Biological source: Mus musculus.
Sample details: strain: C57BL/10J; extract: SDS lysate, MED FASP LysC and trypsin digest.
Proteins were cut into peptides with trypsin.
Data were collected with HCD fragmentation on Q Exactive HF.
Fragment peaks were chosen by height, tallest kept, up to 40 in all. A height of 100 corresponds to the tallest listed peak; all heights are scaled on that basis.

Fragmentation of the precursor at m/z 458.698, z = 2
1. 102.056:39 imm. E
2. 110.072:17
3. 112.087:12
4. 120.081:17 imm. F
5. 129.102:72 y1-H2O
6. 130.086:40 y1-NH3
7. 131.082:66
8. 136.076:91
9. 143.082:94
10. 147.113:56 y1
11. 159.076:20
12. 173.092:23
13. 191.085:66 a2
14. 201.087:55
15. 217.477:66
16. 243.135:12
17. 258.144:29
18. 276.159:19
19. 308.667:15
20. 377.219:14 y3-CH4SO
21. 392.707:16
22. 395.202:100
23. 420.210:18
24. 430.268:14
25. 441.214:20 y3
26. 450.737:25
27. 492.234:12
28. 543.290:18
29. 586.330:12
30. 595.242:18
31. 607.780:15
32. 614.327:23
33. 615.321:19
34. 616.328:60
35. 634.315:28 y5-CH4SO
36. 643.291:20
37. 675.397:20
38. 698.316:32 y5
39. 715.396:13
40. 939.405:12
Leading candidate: SMEQFM[Oxidation]K 0.75 or M[Oxidation]AQEYMK 0.20
Another sequence also explains some of the peaks.
Observed mass: 915.381 Da
Likely also present: SALRDAYCSEEK, 3+, precursor 457.88. Ions: b2 159.076, y4 492.234, b5 543.290, y5 595.242, b6 614.327